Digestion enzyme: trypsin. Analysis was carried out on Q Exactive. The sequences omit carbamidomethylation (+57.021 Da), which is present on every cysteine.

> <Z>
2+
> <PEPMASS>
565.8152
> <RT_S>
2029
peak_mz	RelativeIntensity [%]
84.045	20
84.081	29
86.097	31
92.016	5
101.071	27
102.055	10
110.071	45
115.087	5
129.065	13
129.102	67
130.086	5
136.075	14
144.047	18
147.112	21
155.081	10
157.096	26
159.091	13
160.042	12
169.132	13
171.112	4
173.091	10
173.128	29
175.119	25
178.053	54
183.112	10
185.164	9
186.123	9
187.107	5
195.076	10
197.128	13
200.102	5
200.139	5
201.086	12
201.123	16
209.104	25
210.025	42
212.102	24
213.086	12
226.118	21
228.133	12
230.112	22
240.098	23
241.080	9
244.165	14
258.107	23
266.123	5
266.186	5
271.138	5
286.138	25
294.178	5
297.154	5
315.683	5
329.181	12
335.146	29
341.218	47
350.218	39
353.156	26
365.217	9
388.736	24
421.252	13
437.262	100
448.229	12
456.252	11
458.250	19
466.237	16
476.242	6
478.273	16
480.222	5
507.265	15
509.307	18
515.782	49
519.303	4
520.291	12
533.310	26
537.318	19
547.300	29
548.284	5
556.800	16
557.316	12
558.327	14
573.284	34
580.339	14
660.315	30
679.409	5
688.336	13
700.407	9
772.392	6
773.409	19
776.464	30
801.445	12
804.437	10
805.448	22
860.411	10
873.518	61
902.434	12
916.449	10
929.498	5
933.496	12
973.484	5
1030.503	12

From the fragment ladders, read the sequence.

The 2+ precursor at m/z 565.8152 corresponds to a neutral mass of 1129.616 Da.

In the y series, reading runs from the C-terminus and begins at water plus a proton (19.018):
y1 147.112: +128.094 = K
y2 244.165: +97.053 = P
y3 341.218: +97.053 = P
y5 509.307: +168.089 = possibly A + P
y6 580.339: +71.032 = A
y7 679.409: +99.070 = V
y8 776.464: +97.055 = P
y9 873.518: +97.054 = P
MH+ minus the last y ion: 257.11 = possibly A + W, or E + Q

What the steps support is <257.11>PPVA<168.089>PPK; they leave the rest open.

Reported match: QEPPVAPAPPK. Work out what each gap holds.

- QE: calculated 257.101, observed 257.11
- PA: calculated 168.090, observed 168.089
Calculated mass 1129.613 Da; observed 1129.616 Da.

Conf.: 99%
Ion assignments: 84.045 imm E-H2O; 84.081 imm K-NH3; 101.071 a1; 102.055 imm E; 129.102 y1-H2O; 130.086 y1-NH3; 147.112 y1; 230.112 a2; 240.098 b2-H2O; 241.080 b2-NH3; 244.165 y2; 258.107 b2; 294.178 internal PPV; 341.218 y3; 365.217 internal PPVA; 388.736 y8²⁺; 437.262 y9²⁺; 509.307 y5; 533.310 internal PPVAPA; 580.339 y6; 679.409 y7; 772.392 b8-H2O; 776.464 y8; 873.518 y9
Apparently also in the isolation window: VGAEISPEEAK, 2+, precursor 565.29. Ions: 157.096 b2; 228.133 b3; 573.284 y5; 660.315 y6; 973.484 y9; 1030.503 y10